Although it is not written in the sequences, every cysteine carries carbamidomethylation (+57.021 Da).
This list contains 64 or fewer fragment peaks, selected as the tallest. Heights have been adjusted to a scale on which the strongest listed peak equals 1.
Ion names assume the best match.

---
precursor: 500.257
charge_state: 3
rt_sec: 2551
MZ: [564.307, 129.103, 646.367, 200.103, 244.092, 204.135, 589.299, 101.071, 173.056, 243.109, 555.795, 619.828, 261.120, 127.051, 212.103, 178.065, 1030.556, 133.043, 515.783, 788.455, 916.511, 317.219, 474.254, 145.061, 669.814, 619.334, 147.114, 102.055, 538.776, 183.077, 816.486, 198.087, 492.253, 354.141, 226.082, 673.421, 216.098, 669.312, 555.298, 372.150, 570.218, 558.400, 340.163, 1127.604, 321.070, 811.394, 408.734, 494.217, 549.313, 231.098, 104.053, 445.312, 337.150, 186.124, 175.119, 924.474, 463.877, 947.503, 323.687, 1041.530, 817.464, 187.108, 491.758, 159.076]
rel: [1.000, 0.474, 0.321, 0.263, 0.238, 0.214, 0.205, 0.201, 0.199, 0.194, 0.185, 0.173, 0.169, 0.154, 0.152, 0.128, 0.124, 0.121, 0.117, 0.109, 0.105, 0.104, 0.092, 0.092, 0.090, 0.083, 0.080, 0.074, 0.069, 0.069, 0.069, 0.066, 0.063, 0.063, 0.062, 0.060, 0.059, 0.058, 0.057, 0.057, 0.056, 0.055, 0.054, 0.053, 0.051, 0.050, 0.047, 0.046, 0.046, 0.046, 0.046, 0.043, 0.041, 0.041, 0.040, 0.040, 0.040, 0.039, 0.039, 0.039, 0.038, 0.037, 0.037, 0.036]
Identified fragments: 147.114 is y1, 204.135 is y2, 317.219 is y3, 445.312 is y4, 558.400 is y5, 673.421 is y6, 788.455 is y7, 916.511 is y8, 1030.556 is y9, 515.783 is y9^2, 1127.604 is y10, 564.307 is y10^2, 173.056 is b2, 244.092 is b3, 372.150 is b4, 129.103 is y1-H2O, 186.124 is y2-H2O, 187.108 is y2-NH3, 555.298 is y10-H2O^2, 555.795 is y10-NH3^2, 619.334 is y11-H2O^2, 619.828 is y11-NH3^2, 226.082 is b3-H2O, 354.141 is b4-H2O, 145.061 is a2, 216.098 is a3, 200.103 is internal AQ, 212.103 is internal PN, 243.109 is internal NQ, 340.163 is internal QPN, 570.218 is internal PNQDD, 101.071 is imm. Q
Suggested sequence: GDAQPNQDDLKIGK, almost certain, 99%
Calculated mass: 1497.7423 Da
Share of listed intensity explained: 66%
Cleavages seen: 12 of 13
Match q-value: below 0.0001
Observed mass: 1497.749 Da
Order taken from the database: G1-D2

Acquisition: The sample: material: tempeh; extract: SDS lysate, S-Trap tryptic peptides. Digested with trypsin. Fragmentation was carried out by HCD, with Orbitrap Exploris 480 as the instrument.